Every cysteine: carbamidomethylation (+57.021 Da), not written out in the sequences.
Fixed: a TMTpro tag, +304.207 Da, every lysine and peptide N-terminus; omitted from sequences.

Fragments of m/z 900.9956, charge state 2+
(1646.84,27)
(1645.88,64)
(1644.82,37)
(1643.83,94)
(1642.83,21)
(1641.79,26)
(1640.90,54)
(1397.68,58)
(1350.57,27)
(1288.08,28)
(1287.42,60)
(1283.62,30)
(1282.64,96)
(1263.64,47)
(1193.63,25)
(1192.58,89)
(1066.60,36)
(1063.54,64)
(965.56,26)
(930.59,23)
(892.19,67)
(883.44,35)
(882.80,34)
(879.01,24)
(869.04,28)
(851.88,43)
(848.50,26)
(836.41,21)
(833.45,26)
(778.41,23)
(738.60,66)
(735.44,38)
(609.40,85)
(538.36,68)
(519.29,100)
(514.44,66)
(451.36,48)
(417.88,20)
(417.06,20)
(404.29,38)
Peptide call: VDSETNIEASK
Confidence: confident, 99%
Runners-up: none
Modifications: only the fixed ones
Chemical formula: C64[13C]14H131N15[15N]4O28
Precursor mass error: +0.2 ppm
Bonds covered: 8 of 10
Species: Homo sapiens
Measured neutral mass: 1799.977 Da
Annotation:
y1: 451.36
y2: 538.36
y3: 609.40
y4: 738.60
y6: 965.56
y7: 1066.60
y9: 1282.64
y10: 1397.68
b1: 404.29
b2: 519.29
b4: 735.44
b5: 836.41
b7: 1063.54
b8: 1192.58
b9: 1263.64
b10: 1350.57
y5-H2O: 833.45
parent-H2O^2: 892.19
b8 M+1: 1193.63
y9 M+1: 1283.62

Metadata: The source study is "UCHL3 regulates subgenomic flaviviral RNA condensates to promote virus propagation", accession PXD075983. The sample material stems from Homo sapiens. The sample: strain: HEK293; material: streptavidin pulldown of cell lysate; extract: biotinylated proteins (BASU proximity labelling, streptavidin enrichment); mixed conditions: ZIKV sfRNA-BoxB or control RNA motif, Zika virus or mock infection. Digested with trypsin. Instrument: Q Exactive HF (fragmentation by CID). Expect fragment mass errors of up to 0.5 m/z.